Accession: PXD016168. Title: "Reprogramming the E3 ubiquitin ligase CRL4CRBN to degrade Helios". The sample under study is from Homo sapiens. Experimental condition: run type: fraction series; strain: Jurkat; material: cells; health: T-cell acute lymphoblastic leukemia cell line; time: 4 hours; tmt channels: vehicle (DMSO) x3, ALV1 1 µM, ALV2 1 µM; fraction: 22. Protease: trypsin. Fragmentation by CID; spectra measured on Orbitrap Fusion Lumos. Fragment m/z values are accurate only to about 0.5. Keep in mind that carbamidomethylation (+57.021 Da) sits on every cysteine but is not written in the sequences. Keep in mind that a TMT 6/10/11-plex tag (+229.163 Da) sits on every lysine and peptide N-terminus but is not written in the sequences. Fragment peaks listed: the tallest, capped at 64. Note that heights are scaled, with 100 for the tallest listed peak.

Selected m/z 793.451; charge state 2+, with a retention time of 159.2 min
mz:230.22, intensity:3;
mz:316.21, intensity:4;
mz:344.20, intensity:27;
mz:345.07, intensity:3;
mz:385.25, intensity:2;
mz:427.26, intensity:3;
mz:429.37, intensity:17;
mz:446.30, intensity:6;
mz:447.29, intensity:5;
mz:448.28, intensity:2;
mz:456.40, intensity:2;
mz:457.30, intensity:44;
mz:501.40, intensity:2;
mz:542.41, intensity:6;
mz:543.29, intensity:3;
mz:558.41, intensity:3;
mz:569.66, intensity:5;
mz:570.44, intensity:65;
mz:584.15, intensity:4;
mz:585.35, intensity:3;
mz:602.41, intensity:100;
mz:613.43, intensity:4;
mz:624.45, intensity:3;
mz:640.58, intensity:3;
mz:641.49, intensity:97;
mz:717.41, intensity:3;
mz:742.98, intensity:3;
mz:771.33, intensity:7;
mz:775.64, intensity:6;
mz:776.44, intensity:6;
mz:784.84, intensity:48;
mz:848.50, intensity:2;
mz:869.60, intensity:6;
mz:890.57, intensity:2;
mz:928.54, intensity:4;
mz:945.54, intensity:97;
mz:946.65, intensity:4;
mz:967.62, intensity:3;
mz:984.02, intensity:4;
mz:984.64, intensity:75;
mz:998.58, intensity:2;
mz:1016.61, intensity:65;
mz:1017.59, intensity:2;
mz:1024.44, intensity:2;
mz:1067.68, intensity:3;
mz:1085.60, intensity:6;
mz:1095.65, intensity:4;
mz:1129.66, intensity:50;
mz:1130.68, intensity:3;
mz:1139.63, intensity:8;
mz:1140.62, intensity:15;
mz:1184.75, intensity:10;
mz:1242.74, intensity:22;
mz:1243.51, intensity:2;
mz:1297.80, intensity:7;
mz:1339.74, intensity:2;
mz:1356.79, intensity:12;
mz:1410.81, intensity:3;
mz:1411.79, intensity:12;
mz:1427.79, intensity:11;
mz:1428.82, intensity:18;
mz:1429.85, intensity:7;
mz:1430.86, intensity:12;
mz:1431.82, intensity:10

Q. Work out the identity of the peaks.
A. 501.40 is y4 | 602.41 is y5 | 717.41 is y6 | 848.50 is y7 | 945.54 is y8 | 1016.61 is y9 | 1129.66 is y10 | 1242.74 is y11 | 344.20 is b1 | 457.30 is b2 | 570.44 is b3 | 641.49 is b4 | 869.60 is b6 | 984.64 is b7 | 1085.60 is b8 | 1184.75 is b9 | 1297.80 is b10 | 1411.79 is b11 | 385.25 is y3-NH3 | 928.54 is y8-NH3 | 998.58 is y9-H2O | 624.45 is b4-NH3 | 967.62 is b7-NH3 | 1067.68 is b8-H2O | 316.21 is a1 | 429.37 is a2 | 542.41 is a3 | 613.43 is a4 | 784.84 is precursor-H2O(2+) | 946.65 is y8 M+1 | 1017.59 is y9 M+1 | 1130.68 is y10 M+1

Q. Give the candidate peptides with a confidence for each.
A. NLLAPMDTVLNR
P(correct): 99%
Alternative assignments: none found